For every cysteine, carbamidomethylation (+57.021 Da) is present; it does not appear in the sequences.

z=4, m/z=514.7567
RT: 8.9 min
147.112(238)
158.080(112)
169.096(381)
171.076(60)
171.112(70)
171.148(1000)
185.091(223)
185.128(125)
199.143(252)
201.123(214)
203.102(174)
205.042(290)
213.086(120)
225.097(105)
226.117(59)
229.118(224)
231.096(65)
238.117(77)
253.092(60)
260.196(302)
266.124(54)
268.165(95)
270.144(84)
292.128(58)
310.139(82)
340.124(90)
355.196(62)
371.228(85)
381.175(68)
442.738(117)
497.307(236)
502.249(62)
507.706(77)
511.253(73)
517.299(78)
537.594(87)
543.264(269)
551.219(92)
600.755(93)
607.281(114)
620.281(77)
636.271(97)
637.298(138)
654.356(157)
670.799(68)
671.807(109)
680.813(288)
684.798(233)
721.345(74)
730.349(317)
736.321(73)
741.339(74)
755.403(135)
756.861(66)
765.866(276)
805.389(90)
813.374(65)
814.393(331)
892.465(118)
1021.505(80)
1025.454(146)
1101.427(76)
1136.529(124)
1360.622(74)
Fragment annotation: a2+ (171.148), internal PA (169.096), y14++ (814.393), y12++ (730.349), y2+ (260.196), y11++ (680.813), y13++ (765.866), y14+++ (543.264), b2+ (199.143), y1+ (147.112), internal VE (229.118), internal VE-CO (201.123), internal ET-CO (203.102), y5+ (654.356), y10++ (637.298), y6+ (755.403), y9+ (1136.529), internal ET-H2O (213.086), y7+ (892.465), internal PAVSHD (607.281), y11-H2O++ (671.807), internal SH (225.097), internal PAV (268.165), y14-H2O++ (805.389), internal SHD (340.124), y3-H2O+ (371.228), internal TPA (270.144), y8+ (1021.505), y4+ (517.299), y12-H2O++ (721.345), y11+ (1360.622), y8++ (511.253), internal AV (171.112), y13-H2O++ (756.861), internal ET (231.096), internal PAVS (355.196), y8-H2O++ (502.249), internal HD (253.092), internal HQ (266.124)
First choice: VVETPAVSHDEHTHQEIK (prob. 0.99)
Modified residues: none; Chemical formula: C88H138N26O31; Theoretical neutral mass: 2055.0021 Da; Precursor mass error: -2.2 ppm; Intensity explained: 71%; Bond coverage: 14 of 17; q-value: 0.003; Cleavage: one end was not made by the enzyme; Stretches of unproven order: E3-T4, Q15-E16

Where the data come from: Sample: Mus musculus. Sample conditions: treatment: anti-DBT antibody pull-down. Proteins were subjected to digestion with trypsin. Instrument: Q Exactive (fragmentation by HCD).